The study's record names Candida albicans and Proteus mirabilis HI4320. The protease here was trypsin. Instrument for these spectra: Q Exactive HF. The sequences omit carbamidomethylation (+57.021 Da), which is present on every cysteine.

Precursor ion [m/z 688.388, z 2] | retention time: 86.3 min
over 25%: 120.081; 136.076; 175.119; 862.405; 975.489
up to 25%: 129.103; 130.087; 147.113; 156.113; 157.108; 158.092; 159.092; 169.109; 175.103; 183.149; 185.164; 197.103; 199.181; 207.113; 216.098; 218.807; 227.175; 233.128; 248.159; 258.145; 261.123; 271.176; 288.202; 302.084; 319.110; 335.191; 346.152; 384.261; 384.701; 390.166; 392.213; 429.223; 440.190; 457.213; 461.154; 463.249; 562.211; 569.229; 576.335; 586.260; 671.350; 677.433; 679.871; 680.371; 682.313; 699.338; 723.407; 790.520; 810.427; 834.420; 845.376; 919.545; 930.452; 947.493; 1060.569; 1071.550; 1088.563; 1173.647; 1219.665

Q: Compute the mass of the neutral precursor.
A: The m/z less the proton mass (1.00728), all multiplied by 2, is 1374.761 Da.

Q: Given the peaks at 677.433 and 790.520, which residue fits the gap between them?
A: Gap: 113.087 | Match: leucine or isoleucine (L/I) | Residue mass: 113.084

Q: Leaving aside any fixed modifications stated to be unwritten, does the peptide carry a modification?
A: The answer is no.

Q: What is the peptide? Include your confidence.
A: RGNEEIYLLLR, 99%

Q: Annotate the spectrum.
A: y1 175.119, Imm-Y 136.076, b7 862.405, b8 975.489, b6 699.338, b5 586.260, y2-NH3 271.176, b9 1088.563, a8 947.493, y1-NH3 158.092, y10 1219.665, y7 919.545, parent-NH3 2+ M+1 680.371, a9 1060.569, y6 790.520, b7-NH3 845.376, y5 677.433, internal LL-CO 199.181, internal LL 227.175, parent-NH3 2+ 679.871, y1-H2O 157.108, b6-NH3 682.313, y2 288.202, y3-NH3 384.261, b9-NH3 1071.550, a6 671.350, b4-NH3 440.190, b2-NH3 197.103, b4 457.213, b5-NH3 569.229

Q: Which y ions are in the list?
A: y1, y2, y5, y6, y7 and y10.